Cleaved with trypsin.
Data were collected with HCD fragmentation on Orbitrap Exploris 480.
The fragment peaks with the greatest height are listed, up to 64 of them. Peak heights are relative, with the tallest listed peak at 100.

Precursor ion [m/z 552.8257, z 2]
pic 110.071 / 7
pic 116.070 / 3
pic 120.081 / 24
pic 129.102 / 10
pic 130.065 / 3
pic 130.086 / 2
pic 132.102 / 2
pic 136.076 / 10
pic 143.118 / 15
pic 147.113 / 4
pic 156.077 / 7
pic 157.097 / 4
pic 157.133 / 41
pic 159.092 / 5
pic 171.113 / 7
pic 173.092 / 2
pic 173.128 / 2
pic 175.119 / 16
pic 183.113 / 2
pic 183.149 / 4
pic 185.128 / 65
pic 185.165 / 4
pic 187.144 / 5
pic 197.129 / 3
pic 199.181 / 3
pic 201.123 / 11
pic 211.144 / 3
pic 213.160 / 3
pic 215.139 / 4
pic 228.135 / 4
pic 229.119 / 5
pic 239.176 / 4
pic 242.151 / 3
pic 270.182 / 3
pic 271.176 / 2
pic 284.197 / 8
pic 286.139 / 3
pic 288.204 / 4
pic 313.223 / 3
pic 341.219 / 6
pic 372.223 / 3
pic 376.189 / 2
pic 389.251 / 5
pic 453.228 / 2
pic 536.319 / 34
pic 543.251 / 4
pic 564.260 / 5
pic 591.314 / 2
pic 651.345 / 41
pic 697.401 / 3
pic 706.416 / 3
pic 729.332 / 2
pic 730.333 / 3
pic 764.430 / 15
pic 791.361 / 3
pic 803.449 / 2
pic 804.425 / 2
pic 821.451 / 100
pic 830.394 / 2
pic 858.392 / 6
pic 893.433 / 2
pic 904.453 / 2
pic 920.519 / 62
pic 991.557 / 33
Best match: IAVGIDFTLR, firm, 99%
Formula: C51H85N13O14 | Calculated mass: 1103.6339 Da | Intensity explained: 82% | Bonds covered: 9 of 9
Labelled peaks:
120.081: immonium F
129.102: VG-CO internal
143.118: AV-CO internal
157.097: VG internal
157.133: a2
171.113: AV internal
175.119: y1
185.128: b2
187.144: TL-CO internal
197.129: TL-H2O internal
201.123: ID-CO internal
215.139: TL internal
228.135: AVG internal
229.119: ID internal
270.182: VGI internal
271.176: y2-NH3
284.197: b3
286.139: GID internal
288.204: y2
313.223: a4
341.219: b4
372.223: y3-NH3
376.189: IDF internal
389.251: y3
536.319: y4
651.345: y5
764.430: y6
804.425: y7-NH3
821.451: y7
920.519: y8
991.557: y9